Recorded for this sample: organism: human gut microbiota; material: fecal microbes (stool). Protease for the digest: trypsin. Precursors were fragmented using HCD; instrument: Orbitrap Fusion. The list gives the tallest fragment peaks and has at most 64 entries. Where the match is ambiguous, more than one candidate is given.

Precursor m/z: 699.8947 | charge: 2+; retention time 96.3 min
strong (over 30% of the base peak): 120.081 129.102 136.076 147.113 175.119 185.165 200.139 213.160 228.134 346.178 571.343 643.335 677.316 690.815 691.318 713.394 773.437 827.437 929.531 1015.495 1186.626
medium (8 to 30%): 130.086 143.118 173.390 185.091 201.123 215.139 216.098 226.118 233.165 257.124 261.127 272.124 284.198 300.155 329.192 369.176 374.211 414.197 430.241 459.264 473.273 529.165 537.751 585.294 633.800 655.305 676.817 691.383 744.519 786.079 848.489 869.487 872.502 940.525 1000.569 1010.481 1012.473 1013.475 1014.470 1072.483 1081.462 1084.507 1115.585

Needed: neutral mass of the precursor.
Neutral mass: 1397.775 Da; formula: (m/z − 1.00728) × 2.

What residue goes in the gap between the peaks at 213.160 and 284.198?
Gap 71.038: alanine (A), residue mass 71.037.

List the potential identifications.
VLADAGVTTPVDLK, secure

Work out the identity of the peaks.
185.165 = a2, 571.343 = y5, 213.160 = b2, 773.437 = y7, 1186.626 = y12, 129.102 = y1-H2O, 929.531 = y9, 228.134 = int(AGV), 147.113 = y1, 872.502 = y8, 1000.569 = y10, 130.086 = y1-NH3, 691.383 = precursor-NH3^2+, 300.155 = int(LAD), 284.198 = b3, 1115.585 = y11

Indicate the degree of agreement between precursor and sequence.
-1.2 ppm, based on a calculated m/z of 699.8956.

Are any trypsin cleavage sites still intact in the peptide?
It has none.